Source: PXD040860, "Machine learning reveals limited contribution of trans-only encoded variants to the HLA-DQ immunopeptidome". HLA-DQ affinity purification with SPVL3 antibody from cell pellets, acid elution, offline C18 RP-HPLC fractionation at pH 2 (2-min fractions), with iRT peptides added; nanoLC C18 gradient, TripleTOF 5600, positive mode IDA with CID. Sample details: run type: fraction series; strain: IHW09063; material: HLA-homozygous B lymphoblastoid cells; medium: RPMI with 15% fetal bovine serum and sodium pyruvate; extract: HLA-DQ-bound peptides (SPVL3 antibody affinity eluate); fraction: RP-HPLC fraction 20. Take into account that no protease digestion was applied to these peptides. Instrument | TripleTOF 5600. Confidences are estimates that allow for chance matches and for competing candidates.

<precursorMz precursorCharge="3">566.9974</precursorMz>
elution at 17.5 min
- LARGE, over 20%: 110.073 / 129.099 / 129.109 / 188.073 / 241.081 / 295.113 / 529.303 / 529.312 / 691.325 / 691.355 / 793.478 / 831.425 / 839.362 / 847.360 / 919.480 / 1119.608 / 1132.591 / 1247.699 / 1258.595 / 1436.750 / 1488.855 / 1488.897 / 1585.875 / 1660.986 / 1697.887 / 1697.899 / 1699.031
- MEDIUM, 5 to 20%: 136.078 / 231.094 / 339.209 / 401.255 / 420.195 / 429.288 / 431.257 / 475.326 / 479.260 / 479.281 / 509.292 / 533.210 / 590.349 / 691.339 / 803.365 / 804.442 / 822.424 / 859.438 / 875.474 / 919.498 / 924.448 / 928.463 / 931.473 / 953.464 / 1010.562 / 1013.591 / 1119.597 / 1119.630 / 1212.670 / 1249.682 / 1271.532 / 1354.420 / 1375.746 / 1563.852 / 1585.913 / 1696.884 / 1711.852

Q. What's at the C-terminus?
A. It is lysine (K).

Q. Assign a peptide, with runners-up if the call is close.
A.
  LPIQKSIDDVDSKLK (prob. 99%)

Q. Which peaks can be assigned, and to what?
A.
475.33  y4
590.35  y5
804.44  y7
919.48  y8
1119.60  y10
1247.70  y11
1375.75  y12
1488.86  y13
1585.88  y14
529.30  y14^3
1010.56  b9